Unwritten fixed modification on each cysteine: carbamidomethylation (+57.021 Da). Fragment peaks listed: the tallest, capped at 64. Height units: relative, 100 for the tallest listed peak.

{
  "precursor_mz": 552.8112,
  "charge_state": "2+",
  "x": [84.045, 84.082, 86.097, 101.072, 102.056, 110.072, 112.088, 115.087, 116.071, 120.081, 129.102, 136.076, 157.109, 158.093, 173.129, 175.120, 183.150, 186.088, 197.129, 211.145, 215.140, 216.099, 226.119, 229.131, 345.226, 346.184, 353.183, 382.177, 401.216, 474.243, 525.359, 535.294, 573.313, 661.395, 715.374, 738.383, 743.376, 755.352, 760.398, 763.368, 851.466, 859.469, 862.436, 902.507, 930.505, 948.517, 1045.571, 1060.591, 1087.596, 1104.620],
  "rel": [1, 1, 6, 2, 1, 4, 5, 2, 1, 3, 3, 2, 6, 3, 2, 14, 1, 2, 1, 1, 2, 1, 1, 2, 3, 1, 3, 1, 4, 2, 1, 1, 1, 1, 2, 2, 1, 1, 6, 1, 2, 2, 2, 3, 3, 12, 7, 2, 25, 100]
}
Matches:
  RPLYTEVAR | almost certain
Molecular formula: C49H81N15O14
Calculated mass: 1103.6087 Da
Matched intensity: 68%
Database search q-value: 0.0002
Source protein: Shikimate kinase (aroK, A0ABY3ZAC2)
Protein's organism: Streptomyces rimosus
Order taken from the database: Y4-E6
Labelled peaks: 84.045 imm E-H2O, 86.097 imm L/I, 102.056 imm E, 112.088 imm R-NH3, 136.076 imm Y, 157.109 y1-H2O, 158.093 y1-NH3, 175.120 y1, 229.131 y2-NH3, 345.226 y3, 738.383 y6, 743.376 b6-NH3, 760.398 b6, 851.466 y7, 859.469 b7, 902.507 a8, 930.505 b8, 948.517 y8, 1104.620 precursor

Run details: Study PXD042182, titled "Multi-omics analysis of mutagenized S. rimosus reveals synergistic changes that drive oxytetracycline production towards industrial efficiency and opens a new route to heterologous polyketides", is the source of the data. Species of origin: Streptomyces rimosus subsp. rimosus. Conditions of this sample: material: cells. Proteolytic enzyme: trypsin. Tandem mass spectra were obtained on Q Exactive HF. Fragment m/z values are singly charged equivalents where a charge could be assigned, and as recorded otherwise.